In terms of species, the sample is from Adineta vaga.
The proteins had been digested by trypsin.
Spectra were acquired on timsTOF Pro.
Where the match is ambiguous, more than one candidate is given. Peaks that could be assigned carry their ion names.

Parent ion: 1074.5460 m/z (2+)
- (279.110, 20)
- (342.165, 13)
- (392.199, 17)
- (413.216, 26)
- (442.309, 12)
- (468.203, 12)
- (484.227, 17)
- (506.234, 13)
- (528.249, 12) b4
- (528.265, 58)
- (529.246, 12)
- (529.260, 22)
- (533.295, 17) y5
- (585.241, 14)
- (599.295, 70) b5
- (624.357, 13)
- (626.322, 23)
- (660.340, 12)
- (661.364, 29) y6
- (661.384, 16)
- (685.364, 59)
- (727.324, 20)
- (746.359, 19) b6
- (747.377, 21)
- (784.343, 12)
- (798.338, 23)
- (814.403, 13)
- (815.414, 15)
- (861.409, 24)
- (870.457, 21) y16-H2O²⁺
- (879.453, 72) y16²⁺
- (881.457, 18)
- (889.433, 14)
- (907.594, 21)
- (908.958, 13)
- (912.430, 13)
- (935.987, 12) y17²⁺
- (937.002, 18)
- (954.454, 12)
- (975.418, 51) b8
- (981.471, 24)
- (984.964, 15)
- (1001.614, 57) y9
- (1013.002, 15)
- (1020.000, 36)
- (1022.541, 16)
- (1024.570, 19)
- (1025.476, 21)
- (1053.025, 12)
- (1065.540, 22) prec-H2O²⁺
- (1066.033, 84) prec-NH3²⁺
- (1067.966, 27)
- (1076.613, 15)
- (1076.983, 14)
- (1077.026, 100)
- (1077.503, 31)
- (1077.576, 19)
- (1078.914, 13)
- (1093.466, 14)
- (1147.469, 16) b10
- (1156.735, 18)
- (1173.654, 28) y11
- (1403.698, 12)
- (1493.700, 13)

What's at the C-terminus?
Arginine, symbol R.

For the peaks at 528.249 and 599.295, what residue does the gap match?
For a gap of 71.046, the match is alanine (A), with residue mass 71.037.

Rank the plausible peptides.
YNLHAFNDGDKLVQTVASR - high

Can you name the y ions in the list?
y5, y6, y9, y11, y16 and y17.

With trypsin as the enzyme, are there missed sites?
1; cleavage was missed after K11.

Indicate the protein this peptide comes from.
Probable beta-glucosidase G (EDS130_LOCUS3468, A0A813QZX2, Adineta ricciae), residues 487 to 505.

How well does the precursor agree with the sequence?
Theoretical m/z 1074.5453; mass error +0.7 ppm.